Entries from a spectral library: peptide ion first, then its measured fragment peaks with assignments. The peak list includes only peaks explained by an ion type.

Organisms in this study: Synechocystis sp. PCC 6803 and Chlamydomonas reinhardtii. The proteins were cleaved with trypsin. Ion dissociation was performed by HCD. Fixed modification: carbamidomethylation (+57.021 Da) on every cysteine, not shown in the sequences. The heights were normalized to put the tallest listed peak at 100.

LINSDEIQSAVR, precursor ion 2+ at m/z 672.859
175.12:10 (y1)
199.18:77 (a2)
202.08:8 (internal NS)
203.07:4 (internal SD)
227.18:19 (b2)
228.13:4 (internal IN)
341.22:8 (b3)
345.22:4 (y3)
432.26:15 (y4)
550.77:6 (y10-H2O^2)
560.31:28 (y5)
655.30:5 (b6-NH3)
802.44:27 (y7)
917.47:23 (y8)
986.49:5 (y9-H2O)
1004.49:47 (y9)
1100.53:11 (y10-H2O)
1101.52:21 (y10-NH3)
1118.54:100 (y10)
1231.63:8 (y11)
Match confidence: high

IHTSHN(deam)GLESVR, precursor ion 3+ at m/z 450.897
158.09:8 (y1-NH3)
175.12:28 (y1)
223.15:20 (a2)
225.10:10 (internal SH)
239.11:12 (internal HT)
251.15:35 (b2)
257.16:7 (y2-NH3)
288.65:8 (b5^2)
326.15:17 (internal HTS)
346.16:10 (b6^2)
352.19:11 (b3)
361.22:38 (y3)
374.67:7 (b7^2)
413.20:27 (y11^3)
447.72:12 (y8-H2O^2)
456.73:31 (y8^2)
490.26:40 (y4)
500.25:10 (y9^2)
542.26:11 (y10-NH3^2)
550.77:35 (y10^2)
603.35:17 (y5)
610.29:12 (y11-H2O^2)
619.30:21 (y11^2)
660.37:100 (y6)
757.38:18 (y7-H2O)
775.39:75 (y7)
999.48:10 (y9)
Match confidence: high